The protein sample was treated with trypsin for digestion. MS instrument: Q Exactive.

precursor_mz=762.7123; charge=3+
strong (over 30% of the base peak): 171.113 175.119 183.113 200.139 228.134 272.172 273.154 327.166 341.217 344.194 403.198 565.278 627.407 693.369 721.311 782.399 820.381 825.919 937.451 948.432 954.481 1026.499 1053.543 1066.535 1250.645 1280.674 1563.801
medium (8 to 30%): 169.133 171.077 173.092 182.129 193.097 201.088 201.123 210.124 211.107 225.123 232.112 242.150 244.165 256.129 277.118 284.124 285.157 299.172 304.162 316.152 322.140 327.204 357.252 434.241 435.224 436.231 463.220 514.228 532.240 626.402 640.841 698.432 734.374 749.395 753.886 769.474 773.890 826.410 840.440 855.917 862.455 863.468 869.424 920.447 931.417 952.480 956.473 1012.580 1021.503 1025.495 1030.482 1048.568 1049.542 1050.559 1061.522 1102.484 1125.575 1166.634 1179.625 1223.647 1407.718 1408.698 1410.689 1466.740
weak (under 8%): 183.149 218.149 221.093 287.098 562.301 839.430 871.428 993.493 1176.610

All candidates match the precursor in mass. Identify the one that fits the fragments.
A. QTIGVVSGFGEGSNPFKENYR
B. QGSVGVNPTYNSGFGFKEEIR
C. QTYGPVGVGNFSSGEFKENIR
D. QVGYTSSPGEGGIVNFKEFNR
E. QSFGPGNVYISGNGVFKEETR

D, namely QVGYTSSPGEGGIVNFKEFNR. The matched b and y ions number 1 for A, 1 for B, 1 for C, 19 for D and 1 for E.

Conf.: 99%
Assigned peaks: 175.119 y1, 436.231 y3, 565.278 y4, 693.369 y5, 840.440 y6, 954.481 y7, 1053.543 y8, 1166.634 y9, 1223.647 y10, 1280.674 y11, 640.841 y11²⁺, 1466.740 y13, 1563.801 y14, 782.399 y14²⁺, 825.919 y15²⁺, 869.424 y16²⁺, 228.134 b2, 285.157 b3, 820.381 b8, 937.451 y7-NH3, 773.890 y14-NH3²⁺, 210.124 b2-H2O, 211.107 b2-NH3, 532.240 b5-NH3, 1102.484 b12-H2O, 200.139 a2, 284.124 int(PGE), 322.140 int(GYT), 327.204 int(IVN)